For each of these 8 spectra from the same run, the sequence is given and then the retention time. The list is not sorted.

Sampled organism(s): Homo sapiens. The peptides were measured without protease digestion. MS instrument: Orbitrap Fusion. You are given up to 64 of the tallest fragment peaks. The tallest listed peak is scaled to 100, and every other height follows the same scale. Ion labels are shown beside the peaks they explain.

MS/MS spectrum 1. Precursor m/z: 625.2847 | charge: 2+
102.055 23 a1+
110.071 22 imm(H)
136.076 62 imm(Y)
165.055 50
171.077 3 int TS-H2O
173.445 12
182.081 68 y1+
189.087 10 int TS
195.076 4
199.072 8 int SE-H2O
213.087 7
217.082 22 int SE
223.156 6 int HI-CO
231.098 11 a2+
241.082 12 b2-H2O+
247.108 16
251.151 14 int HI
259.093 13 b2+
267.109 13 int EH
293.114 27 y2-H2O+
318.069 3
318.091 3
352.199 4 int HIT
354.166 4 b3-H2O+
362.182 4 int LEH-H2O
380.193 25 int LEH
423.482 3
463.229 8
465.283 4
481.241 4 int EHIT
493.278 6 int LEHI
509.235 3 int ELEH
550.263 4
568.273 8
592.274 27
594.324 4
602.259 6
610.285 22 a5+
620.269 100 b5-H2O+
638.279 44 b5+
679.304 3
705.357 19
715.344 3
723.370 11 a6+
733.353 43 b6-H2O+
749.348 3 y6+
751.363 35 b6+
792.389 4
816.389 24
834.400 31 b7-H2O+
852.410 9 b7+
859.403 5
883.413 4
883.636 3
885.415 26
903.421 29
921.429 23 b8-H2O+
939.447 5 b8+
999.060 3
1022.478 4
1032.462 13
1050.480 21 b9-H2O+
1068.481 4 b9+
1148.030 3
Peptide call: EELEHITSEY - very high
Elution time: 48.9 minutes

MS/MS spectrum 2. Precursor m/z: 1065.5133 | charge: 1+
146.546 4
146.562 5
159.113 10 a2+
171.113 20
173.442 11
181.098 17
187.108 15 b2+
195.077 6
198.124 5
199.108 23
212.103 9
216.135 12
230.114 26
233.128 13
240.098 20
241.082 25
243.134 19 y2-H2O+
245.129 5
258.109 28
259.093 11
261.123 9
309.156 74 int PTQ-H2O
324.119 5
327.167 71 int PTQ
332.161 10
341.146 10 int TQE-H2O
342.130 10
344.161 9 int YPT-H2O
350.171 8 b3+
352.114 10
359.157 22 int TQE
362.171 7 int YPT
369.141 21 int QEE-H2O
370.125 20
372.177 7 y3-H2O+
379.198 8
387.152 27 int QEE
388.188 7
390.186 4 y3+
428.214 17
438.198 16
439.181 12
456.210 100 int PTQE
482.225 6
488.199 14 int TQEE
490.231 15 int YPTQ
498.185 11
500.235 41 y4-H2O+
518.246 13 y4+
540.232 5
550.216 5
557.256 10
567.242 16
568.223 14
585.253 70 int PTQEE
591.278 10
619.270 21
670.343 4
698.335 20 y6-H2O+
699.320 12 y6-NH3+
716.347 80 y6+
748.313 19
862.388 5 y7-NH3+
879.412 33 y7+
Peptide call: SVYPTQEEL - very high
Elution time: 56.0 minutes

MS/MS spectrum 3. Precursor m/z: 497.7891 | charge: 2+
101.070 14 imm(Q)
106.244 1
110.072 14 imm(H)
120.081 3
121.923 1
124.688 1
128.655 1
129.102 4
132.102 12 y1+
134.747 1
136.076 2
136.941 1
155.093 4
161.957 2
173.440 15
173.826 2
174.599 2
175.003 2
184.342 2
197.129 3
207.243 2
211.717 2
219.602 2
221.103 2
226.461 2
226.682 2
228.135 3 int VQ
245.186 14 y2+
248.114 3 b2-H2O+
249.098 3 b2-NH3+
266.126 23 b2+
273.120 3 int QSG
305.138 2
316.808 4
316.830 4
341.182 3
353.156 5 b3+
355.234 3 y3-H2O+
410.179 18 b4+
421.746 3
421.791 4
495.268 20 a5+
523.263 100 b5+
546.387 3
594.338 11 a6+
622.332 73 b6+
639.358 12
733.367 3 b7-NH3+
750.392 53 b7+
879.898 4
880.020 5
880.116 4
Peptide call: HQSGIVQLL - very high
Elution time: 96.1 minutes

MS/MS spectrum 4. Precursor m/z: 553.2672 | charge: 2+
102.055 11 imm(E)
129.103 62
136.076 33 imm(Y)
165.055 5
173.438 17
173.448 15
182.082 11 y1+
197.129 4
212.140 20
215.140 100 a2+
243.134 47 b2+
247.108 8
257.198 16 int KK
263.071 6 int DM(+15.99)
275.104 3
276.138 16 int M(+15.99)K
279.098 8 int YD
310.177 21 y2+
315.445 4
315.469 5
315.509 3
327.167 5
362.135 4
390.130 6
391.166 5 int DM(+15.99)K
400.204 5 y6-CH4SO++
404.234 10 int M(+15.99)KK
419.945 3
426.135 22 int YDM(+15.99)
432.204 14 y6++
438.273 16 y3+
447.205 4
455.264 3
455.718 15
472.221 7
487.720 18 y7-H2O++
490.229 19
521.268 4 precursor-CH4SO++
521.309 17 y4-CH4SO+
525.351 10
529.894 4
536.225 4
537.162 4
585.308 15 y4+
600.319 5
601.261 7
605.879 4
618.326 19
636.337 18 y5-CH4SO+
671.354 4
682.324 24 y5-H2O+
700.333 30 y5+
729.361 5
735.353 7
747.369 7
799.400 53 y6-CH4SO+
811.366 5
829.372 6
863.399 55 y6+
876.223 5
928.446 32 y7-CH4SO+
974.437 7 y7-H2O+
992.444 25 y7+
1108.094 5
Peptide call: LEYDM(+15.99)KKY - very high
Elution time: 29.0 minutes

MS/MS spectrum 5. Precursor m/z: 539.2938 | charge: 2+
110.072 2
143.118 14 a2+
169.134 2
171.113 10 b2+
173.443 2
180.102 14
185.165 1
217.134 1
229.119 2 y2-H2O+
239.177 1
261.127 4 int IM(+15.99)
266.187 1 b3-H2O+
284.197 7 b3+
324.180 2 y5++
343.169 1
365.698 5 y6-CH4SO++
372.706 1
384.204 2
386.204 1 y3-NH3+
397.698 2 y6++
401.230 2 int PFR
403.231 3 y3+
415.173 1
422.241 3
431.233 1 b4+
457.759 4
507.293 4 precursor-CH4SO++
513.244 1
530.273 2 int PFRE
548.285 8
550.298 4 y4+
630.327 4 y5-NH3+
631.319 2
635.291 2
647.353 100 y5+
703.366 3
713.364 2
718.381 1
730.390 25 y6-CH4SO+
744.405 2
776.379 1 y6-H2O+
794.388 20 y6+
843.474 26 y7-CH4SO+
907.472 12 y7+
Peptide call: AVIM(+15.99)PFREV - very high
Elution time: 54.5 minutes

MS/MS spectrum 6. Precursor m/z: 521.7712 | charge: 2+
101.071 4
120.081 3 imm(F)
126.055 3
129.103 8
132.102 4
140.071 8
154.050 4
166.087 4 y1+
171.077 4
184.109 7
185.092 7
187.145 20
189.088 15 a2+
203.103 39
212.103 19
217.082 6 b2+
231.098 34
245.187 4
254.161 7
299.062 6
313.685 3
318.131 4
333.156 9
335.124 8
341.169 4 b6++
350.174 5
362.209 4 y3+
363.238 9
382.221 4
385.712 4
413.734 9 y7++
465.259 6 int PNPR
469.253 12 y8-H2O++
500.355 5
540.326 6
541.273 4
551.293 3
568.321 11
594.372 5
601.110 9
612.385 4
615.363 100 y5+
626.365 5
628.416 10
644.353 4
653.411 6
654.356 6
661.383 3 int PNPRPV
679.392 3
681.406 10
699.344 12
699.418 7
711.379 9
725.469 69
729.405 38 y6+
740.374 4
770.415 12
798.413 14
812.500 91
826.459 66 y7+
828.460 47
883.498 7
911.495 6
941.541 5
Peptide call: SEPNPRPVF - high
Probable co-eluting peptide: TESPQRVII, 2+, precursor 521.80. Ions: y1+ 132.102, b2+ 231.098, y2+ 245.187, b3+ 318.131, y4+ 500.355, y5+ 628.416, b6+ 699.344, y6+ 725.469, b7+ 798.413, y7+ 812.500, b8+ 911.495, y8+ 941.541
Elution time: 38.9 minutes

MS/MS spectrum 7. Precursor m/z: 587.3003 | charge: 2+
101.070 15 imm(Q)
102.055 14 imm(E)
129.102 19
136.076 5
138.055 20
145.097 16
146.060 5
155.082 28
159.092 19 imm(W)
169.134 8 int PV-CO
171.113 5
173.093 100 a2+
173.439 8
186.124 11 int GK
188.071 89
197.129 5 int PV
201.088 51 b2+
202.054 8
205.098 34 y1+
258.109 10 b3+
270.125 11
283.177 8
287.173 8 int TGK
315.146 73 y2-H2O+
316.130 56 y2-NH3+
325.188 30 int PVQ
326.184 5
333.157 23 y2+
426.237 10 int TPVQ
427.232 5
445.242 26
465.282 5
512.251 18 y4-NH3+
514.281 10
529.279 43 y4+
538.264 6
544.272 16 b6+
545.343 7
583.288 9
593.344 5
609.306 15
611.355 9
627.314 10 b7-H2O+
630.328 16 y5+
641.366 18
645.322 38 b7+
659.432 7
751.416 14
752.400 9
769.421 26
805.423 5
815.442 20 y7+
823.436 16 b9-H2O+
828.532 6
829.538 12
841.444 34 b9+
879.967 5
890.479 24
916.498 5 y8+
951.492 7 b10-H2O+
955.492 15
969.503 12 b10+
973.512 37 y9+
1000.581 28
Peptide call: AEGTGKTPVQW - very high
Elution time: 39.1 minutes

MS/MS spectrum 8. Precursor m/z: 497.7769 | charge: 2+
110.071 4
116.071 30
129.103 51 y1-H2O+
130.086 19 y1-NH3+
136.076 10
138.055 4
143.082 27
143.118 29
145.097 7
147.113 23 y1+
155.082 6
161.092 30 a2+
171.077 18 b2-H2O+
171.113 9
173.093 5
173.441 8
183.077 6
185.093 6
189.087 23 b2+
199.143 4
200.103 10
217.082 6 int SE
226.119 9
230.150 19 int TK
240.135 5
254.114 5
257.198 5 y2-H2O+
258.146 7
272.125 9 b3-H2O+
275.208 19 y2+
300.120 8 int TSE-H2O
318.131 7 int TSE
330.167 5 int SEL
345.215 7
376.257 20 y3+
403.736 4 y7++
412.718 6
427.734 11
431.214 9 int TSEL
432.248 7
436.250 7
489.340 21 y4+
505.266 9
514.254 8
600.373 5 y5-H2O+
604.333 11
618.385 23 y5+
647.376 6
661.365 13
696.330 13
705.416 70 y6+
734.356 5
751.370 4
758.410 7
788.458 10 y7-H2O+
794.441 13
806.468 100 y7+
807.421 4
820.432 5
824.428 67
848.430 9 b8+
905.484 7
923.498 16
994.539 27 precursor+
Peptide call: STTSELTKK - very high
Elution time: 19.0 minutes